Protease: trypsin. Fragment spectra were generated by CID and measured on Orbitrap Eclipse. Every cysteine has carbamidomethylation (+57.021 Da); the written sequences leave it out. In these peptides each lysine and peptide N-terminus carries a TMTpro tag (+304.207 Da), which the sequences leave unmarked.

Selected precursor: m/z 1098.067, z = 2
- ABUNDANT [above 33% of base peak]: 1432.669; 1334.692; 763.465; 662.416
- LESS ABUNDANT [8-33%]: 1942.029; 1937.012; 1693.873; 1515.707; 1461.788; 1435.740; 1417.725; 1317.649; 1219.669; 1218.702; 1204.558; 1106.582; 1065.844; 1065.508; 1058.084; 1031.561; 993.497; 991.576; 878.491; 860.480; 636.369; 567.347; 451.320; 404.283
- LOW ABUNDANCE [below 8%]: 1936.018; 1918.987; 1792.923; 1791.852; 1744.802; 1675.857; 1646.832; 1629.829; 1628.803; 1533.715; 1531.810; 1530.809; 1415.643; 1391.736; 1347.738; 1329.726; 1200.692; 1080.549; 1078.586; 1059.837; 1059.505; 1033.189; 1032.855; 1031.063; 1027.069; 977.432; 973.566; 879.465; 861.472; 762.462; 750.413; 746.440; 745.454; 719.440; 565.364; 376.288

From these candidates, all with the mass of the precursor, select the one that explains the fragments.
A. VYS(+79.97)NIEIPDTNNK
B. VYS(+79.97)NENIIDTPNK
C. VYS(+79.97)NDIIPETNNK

B, that is, VYS(+79.97)NENIIDTPNK.

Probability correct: 99%
Ion assignments:
m/z 376.288: a1
m/z 404.283: b1
m/z 451.320: y1
m/z 565.364: y2
m/z 567.347: b2
m/z 636.369: b3-98
m/z 662.416: y3
m/z 745.454: y4-18
m/z 746.440: y4-17
m/z 750.413: b4-98
m/z 763.465: y4
m/z 860.480: y5-18
m/z 861.472: y5-17
m/z 878.491: y5
m/z 973.566: y6-18
m/z 977.432: b5
m/z 991.576: y6
m/z 993.497: b6-98
m/z 1106.582: b7-98
m/z 1200.692: y8-18
m/z 1204.558: b7
m/z 1218.702: y8
m/z 1219.669: b8-98
m/z 1317.649: b8
m/z 1329.726: y9-18
m/z 1334.692: b9-98
m/z 1347.738: y9
m/z 1415.643: b9-17
m/z 1432.669: b9
m/z 1435.740: b10-98
m/z 1461.788: y10
m/z 1515.707: b10-18
m/z 1530.809: y11-98
m/z 1531.810: y11-98+i
m/z 1533.715: b10
m/z 1646.832: b12-98
m/z 1693.873: y12-98
m/z 1744.802: b12
m/z 1791.852: y12